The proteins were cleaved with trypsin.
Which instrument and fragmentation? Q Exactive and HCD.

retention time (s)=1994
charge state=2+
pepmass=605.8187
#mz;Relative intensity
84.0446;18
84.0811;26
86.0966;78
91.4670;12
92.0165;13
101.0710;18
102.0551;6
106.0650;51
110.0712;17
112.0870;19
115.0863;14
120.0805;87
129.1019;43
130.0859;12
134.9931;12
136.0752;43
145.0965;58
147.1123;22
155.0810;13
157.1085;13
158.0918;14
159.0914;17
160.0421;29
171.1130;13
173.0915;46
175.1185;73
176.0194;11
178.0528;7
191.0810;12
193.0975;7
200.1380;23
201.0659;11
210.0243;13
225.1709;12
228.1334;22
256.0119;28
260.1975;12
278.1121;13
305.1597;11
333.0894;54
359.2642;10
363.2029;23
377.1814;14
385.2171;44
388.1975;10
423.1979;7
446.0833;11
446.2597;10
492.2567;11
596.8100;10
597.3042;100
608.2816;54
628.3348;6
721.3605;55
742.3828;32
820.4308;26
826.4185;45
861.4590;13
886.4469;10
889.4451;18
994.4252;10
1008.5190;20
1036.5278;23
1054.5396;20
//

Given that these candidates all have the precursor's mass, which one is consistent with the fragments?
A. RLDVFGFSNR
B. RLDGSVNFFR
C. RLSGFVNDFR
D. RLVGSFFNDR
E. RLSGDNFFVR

B fits best. Matching the b and y ions to the spectrum gives 5 for A, 8 for B, 4 for C, 3 for D and 3 for E.

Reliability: 99%
Marked peaks:
  86.0966 Imm-L/I
  112.0870 Imm-R-NH3
  120.0805 Imm-F
  157.1085 y1-H2O
  158.0918 y1-NH3
  175.1185 y1
  305.1597 y2-NH3
  385.2171 b3
  596.8100 p-H2O^2+
  597.3042 p-NH3^2+
  628.3348 b6
  742.3828 b7
  826.4185 y7
  861.4590 a8
  889.4451 b8
  1008.5190 a9
  1036.5278 b9
  1054.5396 y9